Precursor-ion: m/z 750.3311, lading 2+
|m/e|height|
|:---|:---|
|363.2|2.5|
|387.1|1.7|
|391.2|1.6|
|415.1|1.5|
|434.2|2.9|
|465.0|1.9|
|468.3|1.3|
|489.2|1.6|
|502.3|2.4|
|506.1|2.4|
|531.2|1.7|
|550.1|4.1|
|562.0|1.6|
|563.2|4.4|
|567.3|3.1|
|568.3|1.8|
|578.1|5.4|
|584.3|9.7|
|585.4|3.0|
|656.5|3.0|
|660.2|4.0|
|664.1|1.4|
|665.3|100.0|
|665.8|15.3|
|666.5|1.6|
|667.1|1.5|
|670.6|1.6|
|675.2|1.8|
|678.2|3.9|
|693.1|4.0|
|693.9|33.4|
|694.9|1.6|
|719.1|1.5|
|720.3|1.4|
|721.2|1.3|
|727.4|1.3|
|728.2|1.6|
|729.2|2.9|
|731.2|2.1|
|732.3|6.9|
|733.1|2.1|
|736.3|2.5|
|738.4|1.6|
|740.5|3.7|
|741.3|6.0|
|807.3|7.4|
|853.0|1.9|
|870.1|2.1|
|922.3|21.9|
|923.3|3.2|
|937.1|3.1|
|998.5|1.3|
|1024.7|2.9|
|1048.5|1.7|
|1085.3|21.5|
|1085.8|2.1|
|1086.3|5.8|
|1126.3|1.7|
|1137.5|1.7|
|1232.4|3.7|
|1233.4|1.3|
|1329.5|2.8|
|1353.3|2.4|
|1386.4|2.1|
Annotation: [(363.2, "y3 +SEK"), (434.2, "y4 +A"), (563.2, "y5 +E"), (678.2, "y6 +D"), (807.3, "y7 +E"), (922.3, "y8 +D"), (1085.3, "y9 +Y"), (1232.4, "y10 +F"), (1329.5, "y11 +P"), (665.3, "y11^2"), (1386.4, "y12 +G"), (693.9, "y12^2"), (578.1, "b5"), (1353.3, "b12"), (660.2, "y6-18"), (550.1, "a5"), (741.3, "precursor-18^2"), (923.3, "y8 M+1"), (1233.4, "y10 M+1")]
Best match: IGPFYDEDEASEK
How sure: 99%
Mods: none | Molecular formula: C66H94N14O26 | Calculated monoisotopic mass: 1498.6464 Da | Precursor error: +0.9 ppm | Backbone bonds with an ion: 11 of 12 | Protein match: Carbamate kinase (arcC, Q48295) | Organism: Halobacterium salinarum | Residues the ladder does not order: S11-E12

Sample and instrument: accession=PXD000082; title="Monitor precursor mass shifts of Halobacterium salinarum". Species in the dataset: Halobacterium salinarum and Homo sapiens. Cells lysed; gas vesicles removed by flotation and ultracentrifugation (GV-depleted lysate); proteins trypsin-digested, C18 spin-column cleanup; LC-MS/MS on LTQ-Orbitrap XL, SEQUEST search. The sample: strain: NRC-1; material: gas vesicle-depleted cell lysate; medium: complex Halobacterium medium with trace metals (CM+). The digesting enzyme was trypsin. Tandem mass spectra were obtained by CID. The fragment scans are low resolution (about ±0.5 m/z).